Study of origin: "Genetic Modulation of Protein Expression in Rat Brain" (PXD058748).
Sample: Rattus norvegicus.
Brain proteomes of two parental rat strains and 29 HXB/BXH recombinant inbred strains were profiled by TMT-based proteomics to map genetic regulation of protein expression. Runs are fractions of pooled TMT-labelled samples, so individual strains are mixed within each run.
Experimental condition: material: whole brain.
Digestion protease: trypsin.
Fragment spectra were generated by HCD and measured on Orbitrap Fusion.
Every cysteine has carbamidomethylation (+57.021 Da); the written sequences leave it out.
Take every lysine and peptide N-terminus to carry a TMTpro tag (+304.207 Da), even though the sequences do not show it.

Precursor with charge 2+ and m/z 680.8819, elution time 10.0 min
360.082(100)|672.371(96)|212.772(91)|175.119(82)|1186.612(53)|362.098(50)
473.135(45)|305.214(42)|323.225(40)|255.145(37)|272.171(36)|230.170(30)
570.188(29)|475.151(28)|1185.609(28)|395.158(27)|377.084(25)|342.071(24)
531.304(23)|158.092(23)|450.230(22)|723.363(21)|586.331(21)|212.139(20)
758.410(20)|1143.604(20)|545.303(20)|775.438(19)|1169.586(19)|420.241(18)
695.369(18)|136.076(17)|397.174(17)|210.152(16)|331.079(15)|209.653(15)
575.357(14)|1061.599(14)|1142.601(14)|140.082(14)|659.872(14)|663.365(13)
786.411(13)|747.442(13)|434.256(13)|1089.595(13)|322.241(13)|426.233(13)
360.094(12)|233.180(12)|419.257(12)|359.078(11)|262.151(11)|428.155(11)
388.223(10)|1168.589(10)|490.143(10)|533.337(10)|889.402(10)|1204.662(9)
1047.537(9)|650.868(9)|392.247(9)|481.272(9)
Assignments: 672.37 precursor-NH3²⁺ | 175.12 y1 | 305.21 whole tag | 255.15 y2-NH3 | 272.17 y2 | 158.09 y1-NH3 | 586.33 y5 | 758.41 b4-NH3 | 545.30 b7²⁺ | 775.44 b4 | 575.36 b2 | 1061.60 a7 | 786.41 y7 | 747.44 a4 | 1089.60 b7 | 419.26 b1 | 388.22 b4²⁺ | 481.27 b6²⁺
Proposed sequence: NRAEVSQPR [very strong, 98%]
Mods: only the fixed ones | Calculated mass: 1359.7544 Da | Error: -3.7 ppm | Bonds covered: 6 of 8